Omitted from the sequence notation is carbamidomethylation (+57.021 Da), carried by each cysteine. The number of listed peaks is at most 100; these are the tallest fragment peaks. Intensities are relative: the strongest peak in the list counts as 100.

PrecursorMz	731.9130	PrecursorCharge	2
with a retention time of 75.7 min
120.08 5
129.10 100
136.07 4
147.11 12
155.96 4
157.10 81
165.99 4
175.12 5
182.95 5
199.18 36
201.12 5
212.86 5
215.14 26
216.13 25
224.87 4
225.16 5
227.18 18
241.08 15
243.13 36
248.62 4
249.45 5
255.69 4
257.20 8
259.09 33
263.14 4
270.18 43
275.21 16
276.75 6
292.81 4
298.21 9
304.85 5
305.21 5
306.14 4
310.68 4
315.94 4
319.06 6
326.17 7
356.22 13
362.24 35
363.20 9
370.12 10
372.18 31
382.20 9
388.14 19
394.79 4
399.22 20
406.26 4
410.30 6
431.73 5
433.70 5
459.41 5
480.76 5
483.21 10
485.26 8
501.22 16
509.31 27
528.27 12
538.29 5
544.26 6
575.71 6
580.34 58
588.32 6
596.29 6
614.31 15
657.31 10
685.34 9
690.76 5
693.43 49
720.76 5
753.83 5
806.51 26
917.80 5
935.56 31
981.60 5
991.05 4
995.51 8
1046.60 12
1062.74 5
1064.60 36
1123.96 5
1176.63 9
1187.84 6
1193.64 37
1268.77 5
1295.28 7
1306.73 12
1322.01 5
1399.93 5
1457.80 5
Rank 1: (carb)-LLEEEIIAFSKK, probability 0.99
Modified residues: carbamylation on the N-terminus | Formula: C67H111N15O21 | Calculated mass: 1461.8079 Da | Error: +2.4 ppm | Intensity explained: 77% | From protein: Septin-10 (SEPTIN10, Q9P0V9) | Position in protein: 412-423 | Residues whose order the peaks leave open: none
Identified fragments:
129.10  a1
157.10  b1
580.34  y5
693.43  y6
270.18  b2
1193.64  y10
243.13  int LE
1064.60  y9
199.18  int II-28
362.24  y3
259.09  int EE
935.56  y8
372.18  int LEE
509.31  y4
806.51  y7
215.14  int LE-28
216.13  int SK
399.22  b3
388.14  int EEE
227.18  int II
275.21  y2
501.22  int LEEE
241.08  int EE-18
356.22  int EII
1306.73  y11
528.27  b4
1046.60  y9-18
147.11  y1
657.31  b5
370.12  int EEE-18
363.20  int FSK
298.21  int IIA
257.20  y2-18
485.26  int EEII
588.32  y10-18^2
120.08  Imm-F
306.14  int AFS

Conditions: Taxonomy: Homo sapiens. Experimental condition: clinical group: histologically normal; time: fetal; material: ovary; extract: basic reversed-phase peptide fractionation; method: basic reversed-phase fractionation, LTQ Orbitrap Elite; fraction: 20. The digest was prepared with trypsin. Ions fragmented via HCD.